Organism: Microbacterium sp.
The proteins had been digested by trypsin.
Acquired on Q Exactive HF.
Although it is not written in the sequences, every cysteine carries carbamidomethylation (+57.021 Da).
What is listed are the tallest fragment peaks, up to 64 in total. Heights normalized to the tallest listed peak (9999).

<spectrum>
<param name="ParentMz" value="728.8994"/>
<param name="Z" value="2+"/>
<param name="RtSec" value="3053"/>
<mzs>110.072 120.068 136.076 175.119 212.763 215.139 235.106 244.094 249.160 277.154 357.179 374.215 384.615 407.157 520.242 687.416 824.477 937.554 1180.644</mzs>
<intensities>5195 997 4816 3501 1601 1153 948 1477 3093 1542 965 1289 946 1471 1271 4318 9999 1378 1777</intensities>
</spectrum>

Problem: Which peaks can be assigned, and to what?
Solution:
m/z 110.072: imm H
m/z 136.076: imm Y
m/z 175.119: y1
m/z 244.094: int. NE
m/z 249.160: a2
m/z 277.154: b2
m/z 357.179: int. NEI
m/z 374.215: y3
m/z 407.157: int. YNE
m/z 520.242: b4
m/z 687.416: y6
m/z 824.477: y7
m/z 937.554: y8
m/z 1180.644: y10

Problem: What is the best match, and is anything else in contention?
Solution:
* IYNEIHSLIAQR (99%)

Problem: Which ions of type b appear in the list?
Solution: b2 and b4.

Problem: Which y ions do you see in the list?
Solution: y1, y3, y6, y7, y8 and y10.

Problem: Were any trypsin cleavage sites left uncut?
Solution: No missed cleavages.

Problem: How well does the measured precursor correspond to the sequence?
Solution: That is an error of +0.6 ppm, since the calculated m/z is 728.8990.